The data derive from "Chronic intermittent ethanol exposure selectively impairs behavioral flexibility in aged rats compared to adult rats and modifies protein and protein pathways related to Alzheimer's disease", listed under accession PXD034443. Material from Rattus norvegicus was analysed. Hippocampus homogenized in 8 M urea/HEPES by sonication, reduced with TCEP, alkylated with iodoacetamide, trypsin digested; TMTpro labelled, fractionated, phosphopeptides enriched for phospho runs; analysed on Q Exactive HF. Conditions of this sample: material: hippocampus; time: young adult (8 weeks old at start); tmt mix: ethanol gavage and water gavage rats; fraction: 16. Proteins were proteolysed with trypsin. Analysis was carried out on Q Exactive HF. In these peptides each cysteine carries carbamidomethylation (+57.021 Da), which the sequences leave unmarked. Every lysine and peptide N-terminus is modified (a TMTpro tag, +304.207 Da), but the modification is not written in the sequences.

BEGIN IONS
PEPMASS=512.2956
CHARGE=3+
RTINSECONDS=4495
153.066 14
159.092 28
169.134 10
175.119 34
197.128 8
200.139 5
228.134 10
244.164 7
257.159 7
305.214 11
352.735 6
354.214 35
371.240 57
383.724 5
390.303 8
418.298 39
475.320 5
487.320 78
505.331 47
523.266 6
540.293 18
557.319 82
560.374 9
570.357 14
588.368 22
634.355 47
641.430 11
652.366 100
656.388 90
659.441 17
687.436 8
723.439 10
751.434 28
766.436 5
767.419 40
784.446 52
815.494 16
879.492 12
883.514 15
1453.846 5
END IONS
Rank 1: LSM(+15.99)VQVWPVR 0.99
Molecular formula: C64[13C]7H116N16[15N]2O17S
Precursor error: -0.8 ppm
Protein: V-type proton ATPase catalytic subunit A (Atp6v1a, A0A1W2Q641)
Location: 249-258
Taxon: Rattus norvegicus
Explained peaks: y1 (175.119); y3 (371.240); y4 (557.319); y5 (656.388); y6 (784.446); y7 (883.514); b1 (418.298); b2 (505.331); b3 (652.366); b4 (751.434); b5 (879.492); y2-NH3 (257.159); y3-NH3 (354.214); y4-NH3 (540.293); y6-NH3 (767.419); b2-H2O (487.320); b3-CH4SO (588.368); b3-H2O (634.355); b4-CH4SO (687.436); b5-CH4SO (815.494); a1 (390.303); a4 (723.439); internal-PV-CO (169.134); internal-PV (197.128); internal-VQ-CO (200.139); internal-VQ (228.134); Imm-W (159.092); cleaved tag (305.214)